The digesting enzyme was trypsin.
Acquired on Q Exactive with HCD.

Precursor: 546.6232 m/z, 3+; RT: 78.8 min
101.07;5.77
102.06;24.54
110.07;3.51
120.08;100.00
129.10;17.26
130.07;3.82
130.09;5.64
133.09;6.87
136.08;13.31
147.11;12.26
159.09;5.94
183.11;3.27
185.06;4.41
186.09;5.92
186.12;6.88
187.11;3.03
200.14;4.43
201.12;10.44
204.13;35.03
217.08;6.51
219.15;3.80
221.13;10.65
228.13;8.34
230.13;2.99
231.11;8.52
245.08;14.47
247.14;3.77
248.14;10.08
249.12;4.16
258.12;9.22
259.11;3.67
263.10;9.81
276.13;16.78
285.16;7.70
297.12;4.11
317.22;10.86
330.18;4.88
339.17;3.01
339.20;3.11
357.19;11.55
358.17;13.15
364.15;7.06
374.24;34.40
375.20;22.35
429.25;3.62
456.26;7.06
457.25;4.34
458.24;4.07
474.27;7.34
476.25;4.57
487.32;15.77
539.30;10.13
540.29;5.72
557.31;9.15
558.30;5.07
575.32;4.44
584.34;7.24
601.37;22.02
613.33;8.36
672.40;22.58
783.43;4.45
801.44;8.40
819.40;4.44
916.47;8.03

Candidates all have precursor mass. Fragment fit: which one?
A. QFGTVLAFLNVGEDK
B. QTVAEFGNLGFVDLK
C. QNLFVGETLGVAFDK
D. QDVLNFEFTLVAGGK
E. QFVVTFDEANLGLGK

E fits best.

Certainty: high, 99%
Peak identities:
mz,ion
120.08,F immonium
204.13,y2
374.24,y4
102.06,E immonium
672.40,y7
375.20,b3
601.37,y6
129.10,y1-18
276.13,b2
487.32,y5
245.08,internal DE
358.17,b3-17
147.11,y1
357.19,b3-18
317.22,y3
221.13,internal TF-28
201.12,internal VT
248.14,a2
263.10,internal FD
258.12,b2-18
557.31,b5-18
231.11,internal TF-18
801.44,y8
228.13,internal NL
916.47,y9
285.16,internal NLG
474.27,b4
584.34,y6-17
364.15,internal TFD
456.26,b4-18
186.12,y2-18
217.08,internal DE-28
186.09,internal AN
101.07,a1
130.09,y1-17
783.43,y8-18
575.32,b5
819.40,b7-18
200.14,internal NL-28
249.12,internal TF
219.15,internal FV-28
247.14,internal FV
259.11,b2-17
183.11,internal VT-18
187.11,y2-17